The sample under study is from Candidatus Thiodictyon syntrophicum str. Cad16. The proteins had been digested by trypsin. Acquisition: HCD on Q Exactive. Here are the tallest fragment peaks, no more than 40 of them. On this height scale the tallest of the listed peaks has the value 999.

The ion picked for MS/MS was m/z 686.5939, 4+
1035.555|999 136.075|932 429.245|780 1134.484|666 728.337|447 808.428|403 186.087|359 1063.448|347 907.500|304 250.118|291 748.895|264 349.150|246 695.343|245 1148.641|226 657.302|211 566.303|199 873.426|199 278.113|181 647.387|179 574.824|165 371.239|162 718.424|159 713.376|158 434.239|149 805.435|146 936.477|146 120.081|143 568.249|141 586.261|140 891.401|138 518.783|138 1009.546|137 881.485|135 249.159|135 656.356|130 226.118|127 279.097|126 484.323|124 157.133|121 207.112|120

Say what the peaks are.
y4 429.25 | y5 566.30 | y6 695.34 | y7 808.43 | y8 907.50 | y10 1035.56 | y11 1148.64 | y11++ 574.82 | y12++ 656.36 | y13++ 713.38 | y14++ 748.90 | y15++ 805.44 | b5 586.26 | b6 657.30 | b7 728.34 | b8 891.40 | b10 1063.45 | b11 1134.48 | b5-H2O 568.25 | internal AN 186.09 | internal PQ 226.12 | internal NY-CO 250.12 | internal NY 278.11 | internal YD 279.10 | internal ANY 349.15 | F immonium 120.08 | Y immonium 136.08

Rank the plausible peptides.
  AFEHTAAYDGAIANYLGAVIEHPQGK (confident, 99%)